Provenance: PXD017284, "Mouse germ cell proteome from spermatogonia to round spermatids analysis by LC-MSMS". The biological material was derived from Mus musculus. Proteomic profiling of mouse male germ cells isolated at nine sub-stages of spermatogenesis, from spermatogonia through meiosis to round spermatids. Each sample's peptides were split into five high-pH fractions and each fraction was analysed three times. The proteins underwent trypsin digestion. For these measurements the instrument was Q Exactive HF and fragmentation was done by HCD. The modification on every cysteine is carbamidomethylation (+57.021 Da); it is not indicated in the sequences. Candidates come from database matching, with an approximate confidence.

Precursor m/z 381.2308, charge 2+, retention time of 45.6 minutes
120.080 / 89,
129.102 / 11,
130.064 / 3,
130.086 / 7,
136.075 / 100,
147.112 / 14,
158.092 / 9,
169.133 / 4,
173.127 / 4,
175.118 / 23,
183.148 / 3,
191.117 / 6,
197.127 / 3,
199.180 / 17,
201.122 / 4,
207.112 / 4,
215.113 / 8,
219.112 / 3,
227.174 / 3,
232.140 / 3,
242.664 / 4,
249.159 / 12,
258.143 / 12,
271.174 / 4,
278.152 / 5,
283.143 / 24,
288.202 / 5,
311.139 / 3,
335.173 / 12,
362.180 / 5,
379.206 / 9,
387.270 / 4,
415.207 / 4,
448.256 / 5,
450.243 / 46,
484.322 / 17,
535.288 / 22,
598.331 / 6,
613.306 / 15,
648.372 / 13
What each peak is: [(147.11, "y1 +K"), (278.15, "y2 +M"), (335.17, "y3 +G"), (448.26, "y4 +L"), (535.29, "y5 +S"), (648.37, "y6 +L"), (227.17, "b2 +IL"), (129.10, "y1-H2O"), (130.09, "y1-NH3"), (199.18, "a2"), (258.14, "internal SLG")]
Proposed peptide: ILSLGMK
Estimated confidence: 95%
Mods: none | Molecular formula: C34H64N8O9S | Calculated monoisotopic mass: 760.4517 Da | Precursor error: -6.1 ppm | Cleavages seen: 6 of 6 | Stretches of unproven order: none